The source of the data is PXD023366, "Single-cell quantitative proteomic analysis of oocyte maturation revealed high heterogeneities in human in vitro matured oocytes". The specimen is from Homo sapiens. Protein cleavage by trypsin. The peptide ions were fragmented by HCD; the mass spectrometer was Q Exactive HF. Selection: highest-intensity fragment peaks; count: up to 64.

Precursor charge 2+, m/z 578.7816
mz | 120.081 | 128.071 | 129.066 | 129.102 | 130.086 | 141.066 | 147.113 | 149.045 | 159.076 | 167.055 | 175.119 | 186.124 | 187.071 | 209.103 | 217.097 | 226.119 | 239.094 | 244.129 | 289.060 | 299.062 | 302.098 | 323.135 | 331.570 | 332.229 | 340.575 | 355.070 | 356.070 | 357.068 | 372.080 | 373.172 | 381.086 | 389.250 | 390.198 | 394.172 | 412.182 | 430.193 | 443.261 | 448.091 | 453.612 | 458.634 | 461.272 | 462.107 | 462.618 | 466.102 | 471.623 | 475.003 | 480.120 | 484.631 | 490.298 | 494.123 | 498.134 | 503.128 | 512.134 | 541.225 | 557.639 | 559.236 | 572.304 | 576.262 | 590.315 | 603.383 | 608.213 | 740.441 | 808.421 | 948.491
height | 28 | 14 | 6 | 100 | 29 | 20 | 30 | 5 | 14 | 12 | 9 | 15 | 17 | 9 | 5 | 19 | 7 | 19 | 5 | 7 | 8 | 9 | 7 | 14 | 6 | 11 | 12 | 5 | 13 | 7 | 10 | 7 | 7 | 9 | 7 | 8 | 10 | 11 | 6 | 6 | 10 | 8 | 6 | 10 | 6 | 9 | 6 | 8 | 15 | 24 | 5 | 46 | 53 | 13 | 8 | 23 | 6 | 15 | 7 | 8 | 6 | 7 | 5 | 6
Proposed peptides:
- HC[Trioxidation]QHLTTLR	toss-up, 40%
- something else	toss-up, 60%
Measured neutral mass: 1155.549 Da
Fragment matches: y4 490.30, y1 175.12, y5 603.38, y3 389.25, y6 740.44, b2 289.06